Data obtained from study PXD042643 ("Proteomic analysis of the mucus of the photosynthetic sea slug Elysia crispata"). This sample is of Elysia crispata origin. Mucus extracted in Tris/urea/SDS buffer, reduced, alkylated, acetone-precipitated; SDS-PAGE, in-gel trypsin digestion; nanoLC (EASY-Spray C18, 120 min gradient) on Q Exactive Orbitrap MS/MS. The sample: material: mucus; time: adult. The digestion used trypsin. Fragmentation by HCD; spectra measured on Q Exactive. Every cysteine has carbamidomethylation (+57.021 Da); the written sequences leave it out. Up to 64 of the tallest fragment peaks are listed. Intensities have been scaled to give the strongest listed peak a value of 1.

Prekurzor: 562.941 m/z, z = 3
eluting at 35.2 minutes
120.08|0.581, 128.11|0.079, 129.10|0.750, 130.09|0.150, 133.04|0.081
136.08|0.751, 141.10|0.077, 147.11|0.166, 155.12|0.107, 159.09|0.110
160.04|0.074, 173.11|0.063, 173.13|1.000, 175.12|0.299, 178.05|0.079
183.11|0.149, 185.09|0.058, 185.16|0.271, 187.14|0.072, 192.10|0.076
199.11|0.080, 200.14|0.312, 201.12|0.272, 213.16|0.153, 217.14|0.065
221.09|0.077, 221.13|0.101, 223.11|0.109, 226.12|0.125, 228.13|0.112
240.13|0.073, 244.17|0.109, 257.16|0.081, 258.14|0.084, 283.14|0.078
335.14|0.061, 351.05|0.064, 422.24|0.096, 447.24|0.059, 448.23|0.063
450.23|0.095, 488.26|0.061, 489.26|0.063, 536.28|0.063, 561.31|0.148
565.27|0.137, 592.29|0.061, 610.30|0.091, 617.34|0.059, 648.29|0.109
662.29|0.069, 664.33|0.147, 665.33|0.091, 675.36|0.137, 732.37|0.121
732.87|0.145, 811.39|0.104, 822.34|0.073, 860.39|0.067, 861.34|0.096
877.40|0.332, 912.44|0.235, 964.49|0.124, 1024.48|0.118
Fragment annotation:
| m/z | ion |
|---|---|
| 147.11 | y1 |
| 422.24 | y3 |
| 536.28 | y4 |
| 665.33 | y5 |
| 877.40 | y7 |
| 1024.48 | y8 |
| 201.12 | b2 |
| 129.10 | y1-H2O |
| 130.09 | y1-NH3 |
| 257.16 | y2-H2O |
| 258.14 | y2-NH3 |
| 648.29 | y5-NH3 |
| 183.11 | b2-H2O |
| 173.13 | a2 |
| 221.09 | int YG |
| 447.24 | int GNKF |
| 120.08 | imm F |
| 136.08 | imm Y |
Possible sequences:
- SIYGNKFPDENFQK, high, 99%
Modified residues: none | Theoretical neutral mass: 1685.8049 Da | Bonds covered: 7 of 13 | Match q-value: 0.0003 | Protein match: Peptidyl-prolyl cis-trans isomerase (RRG08_013707, A0AAE0YYD1) | Location: 113-126 | Organism: Elysia crispata | Precursor neutral mass: 1685.801 Da | Residues whose order the peaks leave open: S1-I2, Y3-K6, P8-D9, F12-Q13